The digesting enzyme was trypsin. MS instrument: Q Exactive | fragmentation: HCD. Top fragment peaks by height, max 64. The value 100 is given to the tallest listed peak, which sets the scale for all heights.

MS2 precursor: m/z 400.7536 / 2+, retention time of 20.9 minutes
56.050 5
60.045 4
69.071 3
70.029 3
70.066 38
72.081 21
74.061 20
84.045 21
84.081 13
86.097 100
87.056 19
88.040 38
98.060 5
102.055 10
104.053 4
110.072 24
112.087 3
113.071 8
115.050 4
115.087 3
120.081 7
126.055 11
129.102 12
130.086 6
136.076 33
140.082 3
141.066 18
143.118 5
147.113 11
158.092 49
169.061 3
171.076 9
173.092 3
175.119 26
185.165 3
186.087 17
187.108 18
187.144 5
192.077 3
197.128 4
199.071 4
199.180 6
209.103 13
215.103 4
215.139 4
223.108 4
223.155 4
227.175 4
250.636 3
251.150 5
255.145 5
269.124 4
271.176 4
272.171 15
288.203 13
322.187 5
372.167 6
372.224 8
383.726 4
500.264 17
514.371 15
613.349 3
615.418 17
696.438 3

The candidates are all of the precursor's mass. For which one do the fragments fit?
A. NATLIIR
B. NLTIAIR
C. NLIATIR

NATLIIR, option A.

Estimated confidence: 98%
Peak labels: 86.10 = imm. L/I, 158.09 = a2, 175.12 = y1, 74.06 = imm. T, 87.06 = a1, 186.09 = b2, 615.42 = y5, 514.37 = y4, 288.20 = y2, 271.18 = y2-NH3, 269.12 = b3-H2O, 169.06 = b2-NH3, 112.09 = imm. R-NH3